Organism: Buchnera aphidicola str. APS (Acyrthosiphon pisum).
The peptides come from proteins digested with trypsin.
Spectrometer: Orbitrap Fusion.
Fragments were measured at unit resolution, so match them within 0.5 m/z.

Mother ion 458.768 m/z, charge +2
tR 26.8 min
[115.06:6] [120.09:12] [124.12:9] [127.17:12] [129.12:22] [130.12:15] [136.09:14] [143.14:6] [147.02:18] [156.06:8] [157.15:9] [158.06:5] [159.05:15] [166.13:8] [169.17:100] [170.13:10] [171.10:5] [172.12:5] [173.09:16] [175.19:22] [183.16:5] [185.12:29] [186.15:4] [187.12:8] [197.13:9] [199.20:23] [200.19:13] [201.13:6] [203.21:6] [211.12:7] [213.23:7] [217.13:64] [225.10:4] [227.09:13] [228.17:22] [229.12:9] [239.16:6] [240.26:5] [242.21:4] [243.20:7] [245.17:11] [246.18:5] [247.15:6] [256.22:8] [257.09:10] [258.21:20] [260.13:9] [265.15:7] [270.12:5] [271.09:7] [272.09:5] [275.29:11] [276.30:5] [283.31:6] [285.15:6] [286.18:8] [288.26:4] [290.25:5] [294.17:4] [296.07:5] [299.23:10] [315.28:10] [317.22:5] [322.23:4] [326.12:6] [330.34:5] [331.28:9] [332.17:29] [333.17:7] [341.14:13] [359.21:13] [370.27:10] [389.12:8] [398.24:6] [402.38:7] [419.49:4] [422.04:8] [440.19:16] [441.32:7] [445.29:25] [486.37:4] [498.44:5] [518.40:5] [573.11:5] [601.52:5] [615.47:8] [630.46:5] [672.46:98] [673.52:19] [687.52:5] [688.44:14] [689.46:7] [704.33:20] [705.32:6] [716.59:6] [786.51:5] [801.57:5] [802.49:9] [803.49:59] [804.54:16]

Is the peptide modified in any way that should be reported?
No reportable modification.

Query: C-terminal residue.
K = lysine.

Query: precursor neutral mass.
The m/z less the proton mass (1.00728), all multiplied by 2, is 915.521 Da.

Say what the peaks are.
y1	147.02
y2	275.29
y3	332.17
y4	445.29
y6	615.47
y7	672.46
y8	803.49
b2	245.17
b4	359.21
y1-H2O	129.12
y2-NH3	258.21
b2-H2O	227.09
b4-H2O	341.14
a2	217.13
y7 isotope	673.52
y8 isotope	804.54

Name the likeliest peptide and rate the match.
1. IMGGILGQK (secure)

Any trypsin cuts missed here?
Count: 0.